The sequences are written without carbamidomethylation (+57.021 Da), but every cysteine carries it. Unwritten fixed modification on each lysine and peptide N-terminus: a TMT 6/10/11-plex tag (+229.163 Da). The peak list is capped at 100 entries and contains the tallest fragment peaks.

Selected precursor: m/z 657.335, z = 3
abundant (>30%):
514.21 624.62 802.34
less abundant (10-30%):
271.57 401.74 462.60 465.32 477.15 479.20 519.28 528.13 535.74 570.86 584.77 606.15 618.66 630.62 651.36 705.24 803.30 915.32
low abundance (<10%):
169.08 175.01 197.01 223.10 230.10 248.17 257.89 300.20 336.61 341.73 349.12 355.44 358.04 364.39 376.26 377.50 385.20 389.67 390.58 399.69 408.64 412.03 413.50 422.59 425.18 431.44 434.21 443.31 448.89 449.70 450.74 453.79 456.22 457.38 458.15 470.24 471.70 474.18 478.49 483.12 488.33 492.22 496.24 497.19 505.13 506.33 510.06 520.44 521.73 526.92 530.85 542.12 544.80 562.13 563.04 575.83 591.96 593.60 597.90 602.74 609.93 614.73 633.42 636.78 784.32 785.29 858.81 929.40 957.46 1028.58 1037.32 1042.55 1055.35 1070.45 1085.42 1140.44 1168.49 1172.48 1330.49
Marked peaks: 802.34 y7, 624.62 parent-H3PO4³⁺, 528.13 b8²⁺, 584.77 b9²⁺ or b10-H3PO4²⁺, 401.74 y7²⁺, 606.15 y5, 535.74 b9-H3PO4²⁺, 479.20 b8-H3PO4²⁺, 271.57 b3-H3PO4²⁺, 803.30 y7 isotope, 705.24 y6, 915.32 y8, 651.36 parent-H2O³⁺, 519.28 b8-H2O²⁺, 477.15 y4, 957.46 b8-H3PO4, 471.70 b7²⁺, 575.83 b9-H2O²⁺, 1085.42 y10, 422.59 b7-H3PO4²⁺, 1172.48 y11, 300.20 b4-H3PO4²⁺, 1055.35 b8, 785.29 y7-NH3, 458.15 y8²⁺, 175.01 y1, 1070.45 b9-H3PO4, 1168.49 b9, 349.12 y3, 456.22 b2-NH3, 1028.58 y9
What it could be:
* RSS(ph)GTSGLLPVEQSSR: 0.85
* RS(ph)SGTSGLLPVEQSSR: 0.10
Modified residues: phosphorylation on S3
Molecular formula: C75[13C]4H138N24[15N]O31P
Calculated mass: 1968.9833 Da
Protein: cGMP-inhibited 3',5'-cyclic phosphodiesterase 3B (PDE3B, Q13370)
Organism: Homo sapiens
Observed mass: 1968.983 Da

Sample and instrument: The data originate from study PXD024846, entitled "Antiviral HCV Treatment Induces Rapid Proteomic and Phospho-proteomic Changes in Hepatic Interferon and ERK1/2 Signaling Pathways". This one is from Homo sapiens. Conditions of this sample: material: liver biopsy; clinical group: chronic hepatitis C virus infection; treatment: before and after direct-acting antiviral therapy mixed in TMT plex. Measured on Orbitrap Fusion. Fragment masses are of low resolution, good to about 0.5 m/z.